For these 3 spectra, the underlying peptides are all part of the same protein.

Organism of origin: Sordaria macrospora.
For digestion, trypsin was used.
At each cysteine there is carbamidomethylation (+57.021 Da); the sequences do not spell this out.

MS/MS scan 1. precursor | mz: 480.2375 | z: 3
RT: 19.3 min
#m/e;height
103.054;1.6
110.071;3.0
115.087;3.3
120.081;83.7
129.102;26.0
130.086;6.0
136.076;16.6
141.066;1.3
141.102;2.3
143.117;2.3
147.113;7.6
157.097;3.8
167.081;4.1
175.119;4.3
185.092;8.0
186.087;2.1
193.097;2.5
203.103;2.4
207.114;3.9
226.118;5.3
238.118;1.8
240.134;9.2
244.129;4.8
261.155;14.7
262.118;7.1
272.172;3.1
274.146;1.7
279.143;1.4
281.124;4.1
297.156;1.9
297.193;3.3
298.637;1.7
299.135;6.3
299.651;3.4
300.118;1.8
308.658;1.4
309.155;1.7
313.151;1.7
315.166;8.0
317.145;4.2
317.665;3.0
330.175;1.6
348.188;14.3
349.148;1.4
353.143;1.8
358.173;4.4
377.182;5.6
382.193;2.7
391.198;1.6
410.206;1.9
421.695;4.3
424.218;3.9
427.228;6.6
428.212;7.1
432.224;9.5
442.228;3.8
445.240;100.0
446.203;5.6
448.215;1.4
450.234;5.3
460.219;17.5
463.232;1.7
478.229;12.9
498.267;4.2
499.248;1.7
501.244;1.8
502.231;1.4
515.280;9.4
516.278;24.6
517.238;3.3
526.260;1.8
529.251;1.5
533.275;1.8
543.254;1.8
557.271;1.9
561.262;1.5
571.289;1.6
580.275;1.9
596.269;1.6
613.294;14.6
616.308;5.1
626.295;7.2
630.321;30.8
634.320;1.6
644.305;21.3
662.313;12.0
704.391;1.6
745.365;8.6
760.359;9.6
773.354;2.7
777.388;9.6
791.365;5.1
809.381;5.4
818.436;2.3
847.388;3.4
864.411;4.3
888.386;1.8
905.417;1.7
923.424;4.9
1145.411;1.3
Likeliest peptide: EKGYPSFNAPSNK [99%]
Fragment assignments:
| m/z | ion |
|---|---|
| 147.113 | y1 |
| 261.155 | y2 |
| 348.188 | y3 |
| 445.240 | y4 |
| 516.278 | y5 |
| 630.321 | y6 |
| 777.388 | y7 |
| 315.166 | b3 |
| 478.229 | b4 |
| 662.313 | b6 |
| 809.381 | b7 |
| 923.424 | b8 |
| 129.102 | y1-18 |
| 130.086 | y1-17 |
| 244.129 | y2-17 |
| 330.175 | y3-18 |
| 427.228 | y4-18 |
| 428.212 | y4-17 |
| 498.267 | y5-18 |
| 499.248 | y5-17 |
| 613.294 | y6-17 |
| 760.359 | y7-17 |
| 847.388 | y8-17 |
| 240.134 | b2-18 |
| 297.156 | b3-18 |
| 460.219 | b4-18 |
| 557.271 | b5-18 |
| 279.143 | b5-18^2+ |
| 644.305 | b6-18 |
| 791.365 | b7-18 |
| 905.417 | b8-18 |
| 450.234 | a4 |
| 634.320 | a6 |
| 157.097 | int PS-28 |
| 167.081 | int PS-18 |
| 185.092 | int PS |
| 186.087 | int NA |
| 262.118 | int FN |
| 281.124 | int PSN-18 |
| 299.135 | int PSN |
| 349.148 | int SFN |
| 446.203 | int PSFN |
| 517.238 | int PSFNA |
| 120.081 | imm(F) |
| 136.076 | imm(Y) |

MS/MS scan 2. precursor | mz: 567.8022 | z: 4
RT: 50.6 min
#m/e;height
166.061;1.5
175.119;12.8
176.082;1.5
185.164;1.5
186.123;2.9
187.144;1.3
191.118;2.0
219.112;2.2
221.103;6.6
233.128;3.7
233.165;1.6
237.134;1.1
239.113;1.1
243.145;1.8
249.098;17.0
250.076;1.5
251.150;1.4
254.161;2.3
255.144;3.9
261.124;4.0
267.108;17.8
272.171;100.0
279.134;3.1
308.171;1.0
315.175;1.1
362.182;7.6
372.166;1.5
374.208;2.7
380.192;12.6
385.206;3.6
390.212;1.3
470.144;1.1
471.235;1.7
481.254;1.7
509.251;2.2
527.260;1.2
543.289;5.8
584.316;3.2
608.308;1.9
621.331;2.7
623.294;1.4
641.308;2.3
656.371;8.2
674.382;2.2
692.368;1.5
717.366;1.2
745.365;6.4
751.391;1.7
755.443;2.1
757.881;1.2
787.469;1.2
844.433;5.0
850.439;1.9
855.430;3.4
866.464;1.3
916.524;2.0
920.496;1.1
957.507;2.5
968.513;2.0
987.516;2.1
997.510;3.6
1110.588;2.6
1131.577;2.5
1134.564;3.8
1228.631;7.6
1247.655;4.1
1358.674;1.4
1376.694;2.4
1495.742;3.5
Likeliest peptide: EHLFGGKPYIYAHVIGVDPR [99%]
Fragment assignments:
| m/z | ion |
|---|---|
| 175.119 | y1 |
| 272.171 | y2 |
| 543.289 | y5 |
| 656.371 | y6 |
| 755.443 | y7 |
| 267.108 | b2 |
| 380.192 | b3 |
| 527.260 | b4 |
| 641.308 | b6 |
| 385.206 | b7^2+ |
| 866.464 | b8 |
| 1376.694 | b12 |
| 254.161 | y2-18 |
| 255.144 | y2-17 |
| 249.098 | b2-18 |
| 362.182 | b3-18 |
| 509.251 | b4-18 |
| 623.294 | b6-18 |
| 751.391 | b7-18 |
| 1358.674 | b12-18 |
| 1495.742 | b13-18 |
| 239.113 | a2 |
| 186.123 | int GK |
| 233.128 | int PY-28 |
| 237.134 | int HV |
| 243.145 | int GGK |
| 251.150 | int HL |
| 261.124 | int PY |
| 308.171 | int AHV |
| 372.166 | int YAH |
| 374.208 | int PYI |
| 390.212 | int FGGK |
| 471.235 | int YAHV |
| 608.308 | int PYIYA |
| 745.365 | int PYIYAH |

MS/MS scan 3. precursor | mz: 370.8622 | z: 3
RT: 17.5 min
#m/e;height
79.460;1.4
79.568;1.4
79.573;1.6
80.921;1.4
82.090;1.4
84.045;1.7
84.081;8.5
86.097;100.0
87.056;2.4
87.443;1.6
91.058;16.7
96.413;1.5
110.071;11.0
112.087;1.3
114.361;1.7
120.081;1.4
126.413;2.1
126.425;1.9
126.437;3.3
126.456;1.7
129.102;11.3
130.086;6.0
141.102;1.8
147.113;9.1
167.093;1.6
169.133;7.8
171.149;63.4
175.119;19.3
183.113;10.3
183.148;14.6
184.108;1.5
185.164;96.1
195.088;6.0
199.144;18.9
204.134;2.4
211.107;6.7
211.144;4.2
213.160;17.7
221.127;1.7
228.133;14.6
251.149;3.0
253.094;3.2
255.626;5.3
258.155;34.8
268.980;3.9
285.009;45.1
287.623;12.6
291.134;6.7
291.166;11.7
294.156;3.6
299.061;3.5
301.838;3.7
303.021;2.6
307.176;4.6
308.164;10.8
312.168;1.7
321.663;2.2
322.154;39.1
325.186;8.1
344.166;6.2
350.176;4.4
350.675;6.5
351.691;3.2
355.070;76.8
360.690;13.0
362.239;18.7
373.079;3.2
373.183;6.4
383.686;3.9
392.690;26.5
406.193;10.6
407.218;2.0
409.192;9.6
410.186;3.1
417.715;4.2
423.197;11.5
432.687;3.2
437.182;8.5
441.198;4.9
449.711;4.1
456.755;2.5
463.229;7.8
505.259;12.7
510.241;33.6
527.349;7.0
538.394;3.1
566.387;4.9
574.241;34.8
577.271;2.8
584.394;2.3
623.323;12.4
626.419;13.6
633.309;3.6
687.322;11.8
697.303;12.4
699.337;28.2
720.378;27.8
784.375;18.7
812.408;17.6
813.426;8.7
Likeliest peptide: VLNPLHDM[Oxidation]R [99%]
Fragment assignments:
| m/z | ion |
|---|---|
| 175.119 | y1 |
| 322.154 | y2 |
| 437.182 | y3 |
| 574.241 | y4 |
| 287.623 | y4^2+ |
| 687.322 | y5 |
| 344.166 | y5^2+ |
| 784.375 | y6 |
| 392.690 | y6^2+ |
| 449.711 | y7^2+ |
| 213.160 | b2 |
| 258.155 | y2-64 |
| 373.183 | y3-64 |
| 510.241 | y4-64 |
| 255.626 | y4-64^2+ |
| 623.323 | y5-64 |
| 312.168 | y5-64^2+ |
| 720.378 | y6-64 |
| 360.690 | y6-64^2+ |
| 383.686 | y6-18^2+ |
| 417.715 | y7-64^2+ |
| 441.198 | y7-17^2+ |
| 185.164 | a2 |
| 325.186 | int LNP |
| 463.229 | int PLHD |
| 86.097 | imm(L/I) |
| 87.056 | imm(N) |
| 110.071 | imm(H) |
| 112.087 | imm(R-17) |
Likely also present: VVVIGHVDSGK, 3+, precursor 370.55. Ions: y1 147.113, b2 199.144, y2 204.134, y3 291.166, y4 406.193, y5 505.259, y7 699.337

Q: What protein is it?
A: N-acetyltransferase domain-containing protein (SMACR_08145, A0A8S8ZEU4).

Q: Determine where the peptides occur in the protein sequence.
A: VLNPLHDMR (116-124), EHLFGGKPYIYAHVIGVDPR (125-144), EKGYPSFNAPSNK (228-240).

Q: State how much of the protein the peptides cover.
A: Out of 243 residues, 42; that is 17%.